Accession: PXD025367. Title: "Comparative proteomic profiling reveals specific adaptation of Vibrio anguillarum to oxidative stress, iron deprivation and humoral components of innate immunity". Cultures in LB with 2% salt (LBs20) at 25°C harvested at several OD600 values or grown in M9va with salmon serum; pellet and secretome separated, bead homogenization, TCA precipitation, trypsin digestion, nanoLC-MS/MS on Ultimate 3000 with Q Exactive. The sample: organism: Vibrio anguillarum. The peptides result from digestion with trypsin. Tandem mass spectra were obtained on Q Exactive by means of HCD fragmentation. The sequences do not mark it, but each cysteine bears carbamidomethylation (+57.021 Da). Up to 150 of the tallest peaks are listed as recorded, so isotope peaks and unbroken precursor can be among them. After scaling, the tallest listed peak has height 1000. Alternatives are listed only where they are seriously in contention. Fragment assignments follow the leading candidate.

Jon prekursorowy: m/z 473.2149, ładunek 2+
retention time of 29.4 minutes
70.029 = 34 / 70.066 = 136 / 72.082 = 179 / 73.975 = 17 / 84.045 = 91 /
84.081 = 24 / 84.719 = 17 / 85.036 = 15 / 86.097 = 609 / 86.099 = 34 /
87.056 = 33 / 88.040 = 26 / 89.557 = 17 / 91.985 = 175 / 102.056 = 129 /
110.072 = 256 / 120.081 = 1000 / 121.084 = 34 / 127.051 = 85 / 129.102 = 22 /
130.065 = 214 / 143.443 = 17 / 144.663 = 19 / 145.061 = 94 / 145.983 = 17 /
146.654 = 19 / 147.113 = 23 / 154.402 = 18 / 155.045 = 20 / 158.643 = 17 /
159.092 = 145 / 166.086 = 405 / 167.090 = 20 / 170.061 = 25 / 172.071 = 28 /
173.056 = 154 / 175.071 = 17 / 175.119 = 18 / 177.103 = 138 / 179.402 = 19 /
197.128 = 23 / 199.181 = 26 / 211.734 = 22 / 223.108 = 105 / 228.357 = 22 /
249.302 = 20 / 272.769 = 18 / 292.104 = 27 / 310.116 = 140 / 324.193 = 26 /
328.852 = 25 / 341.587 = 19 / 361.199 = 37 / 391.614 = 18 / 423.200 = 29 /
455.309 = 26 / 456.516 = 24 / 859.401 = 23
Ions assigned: immonium L/I (86.097); immonium N (87.056); immonium D (88.040); immonium H (110.072); immonium F (120.081); immonium F+i (121.084); a2 (145.061); b2-H2O (155.045); immonium W (159.092); y1 (166.086); y1+i (167.090); int. NG (172.071); b2 (173.056); y2 (223.108); b3-H2O (292.104); b3 (310.116); b4 (423.200)
Rank 1: GDHLWNGF
Probability: 0.95
PTMs: none; Calculated mass: 944.4141 Da; Matched intensity: 63%; Backbone bonds with an ion: 5 of 7; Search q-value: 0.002; Precursor neutral mass: 944.415 Da; Specificity: one end was not made by the enzyme